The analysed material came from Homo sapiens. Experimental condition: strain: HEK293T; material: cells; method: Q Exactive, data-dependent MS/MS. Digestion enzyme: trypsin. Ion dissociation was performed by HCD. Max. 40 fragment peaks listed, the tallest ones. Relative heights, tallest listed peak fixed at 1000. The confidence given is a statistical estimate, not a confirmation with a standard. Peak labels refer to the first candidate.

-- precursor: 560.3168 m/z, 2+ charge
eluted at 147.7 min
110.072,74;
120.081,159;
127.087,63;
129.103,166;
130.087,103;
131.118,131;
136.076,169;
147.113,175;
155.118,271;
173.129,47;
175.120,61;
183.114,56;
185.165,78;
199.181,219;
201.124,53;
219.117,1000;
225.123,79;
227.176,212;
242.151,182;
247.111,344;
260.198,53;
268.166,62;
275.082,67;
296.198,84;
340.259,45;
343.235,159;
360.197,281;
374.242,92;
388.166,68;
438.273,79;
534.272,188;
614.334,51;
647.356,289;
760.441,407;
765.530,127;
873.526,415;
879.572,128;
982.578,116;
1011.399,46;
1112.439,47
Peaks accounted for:
- 147.113: y1 +K
- 260.198: y2 +L
- 374.242: y3 +N
- 534.272: y4 +C[+57.0215]
- 647.356: y5 +L
- 760.441: y6 +L
- 873.526: y7 +I
- 247.111: b2 +M[+15.9949]V
- 360.197: b3 +I
- 129.103: y1-H2O
- 130.087: y1-NH3
- 183.114: b2-CH4SO
- 296.198: b3-CH4SO
- 219.117: a2
- 199.181: int. IL-CO
- 227.176: int. IL
- 275.082: int. C[+57.0215]N
- 340.259: int. ILL
- 388.166: int. LC[+57.0215]N
Peptide candidates:
* M[+15.9949]VILLC[+57.0215]NLK, probability 99%
Modifications: oxidation on M1 and carbamidomethylation on C6 | Monoisotopic mass: 1118.6192 Da | Error: -0.1 ppm | Matched intensity: 66% | Bond coverage: 7 of 8 | Measured neutral mass: 1118.619 Da